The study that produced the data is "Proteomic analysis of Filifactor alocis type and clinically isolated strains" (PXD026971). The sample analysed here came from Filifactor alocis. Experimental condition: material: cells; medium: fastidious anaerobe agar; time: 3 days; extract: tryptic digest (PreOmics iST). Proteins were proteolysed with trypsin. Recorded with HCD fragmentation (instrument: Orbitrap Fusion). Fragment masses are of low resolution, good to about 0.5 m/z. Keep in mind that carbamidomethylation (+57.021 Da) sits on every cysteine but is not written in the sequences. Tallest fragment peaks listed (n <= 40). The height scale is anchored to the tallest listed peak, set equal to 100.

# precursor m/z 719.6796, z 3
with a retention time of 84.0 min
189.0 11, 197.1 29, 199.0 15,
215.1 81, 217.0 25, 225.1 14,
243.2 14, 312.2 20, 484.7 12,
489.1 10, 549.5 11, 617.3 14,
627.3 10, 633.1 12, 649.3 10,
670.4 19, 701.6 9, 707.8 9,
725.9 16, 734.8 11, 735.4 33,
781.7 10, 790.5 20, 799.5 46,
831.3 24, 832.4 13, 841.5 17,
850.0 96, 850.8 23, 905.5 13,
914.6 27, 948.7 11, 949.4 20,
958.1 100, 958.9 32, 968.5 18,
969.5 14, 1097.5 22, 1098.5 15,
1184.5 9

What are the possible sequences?
ELSETEEEIEHTLENNLK (very high)

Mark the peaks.
y5 at 617.3, y7 at 831.3, y8 at 968.5, y9 at 1097.5, y9(2+) at 549.5, y11(2+) at 670.4, y12(2+) at 734.8, y13(2+) at 799.5, y14(2+) at 850.0, y15(2+) at 914.6, y16(2+) at 958.1, y12-H2O(2+) at 725.9, y13-H2O(2+) at 790.5, y15-H2O(2+) at 905.5, b2-H2O at 225.1, b3-H2O at 312.2, a2 at 215.1, b2 or y2-NH3 at 243.2, y7 M+1 at 832.4, y8 M+1 at 969.5, y9 M+1 at 1098.5

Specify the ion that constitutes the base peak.
m/z 958.1 represents y16(2+), namely the last 16 residues (SETEEEIEHTLENNLK), charge 2+.

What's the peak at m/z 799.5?
At m/z 799.5: y13(2+), corresponding to the last 13 residues (EEEIEHTLENNLK), charge 2+.

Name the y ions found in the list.
y5, y7, y8, y9, y11, y12, y13, y14, y15 and y16.